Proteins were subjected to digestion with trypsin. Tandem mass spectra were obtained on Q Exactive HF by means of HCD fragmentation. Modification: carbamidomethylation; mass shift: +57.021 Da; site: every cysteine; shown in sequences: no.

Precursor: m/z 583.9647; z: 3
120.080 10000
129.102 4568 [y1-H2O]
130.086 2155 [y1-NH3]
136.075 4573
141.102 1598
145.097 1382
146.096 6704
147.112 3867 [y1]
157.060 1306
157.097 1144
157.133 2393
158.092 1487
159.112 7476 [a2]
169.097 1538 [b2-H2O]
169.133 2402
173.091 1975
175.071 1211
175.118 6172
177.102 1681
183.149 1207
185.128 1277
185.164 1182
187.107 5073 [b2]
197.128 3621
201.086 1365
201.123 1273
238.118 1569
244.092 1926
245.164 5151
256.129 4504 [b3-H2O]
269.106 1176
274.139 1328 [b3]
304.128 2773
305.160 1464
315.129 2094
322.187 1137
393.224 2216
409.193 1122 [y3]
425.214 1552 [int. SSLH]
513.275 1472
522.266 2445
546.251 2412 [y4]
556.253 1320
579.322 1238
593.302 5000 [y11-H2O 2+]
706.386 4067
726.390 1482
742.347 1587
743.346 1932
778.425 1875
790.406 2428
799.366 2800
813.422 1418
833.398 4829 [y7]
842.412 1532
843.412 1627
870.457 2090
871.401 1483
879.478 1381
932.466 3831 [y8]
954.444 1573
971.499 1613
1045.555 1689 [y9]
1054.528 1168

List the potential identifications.
VSSVSSSALVSSLHMMK
Match confidence: 99%
Also possible: none close

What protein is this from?
Coatomer subunit gamma-2 (COPG2, Q9UBF2), residues 152 to 168.

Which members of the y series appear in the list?
y1, y3, y4, y7, y8 and y9.

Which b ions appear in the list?
b2 and b3.

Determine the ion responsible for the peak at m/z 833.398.
m/z: 833.398 | Ion: y7 | Description: the last 7 residues (SSLHMMK), charge 1+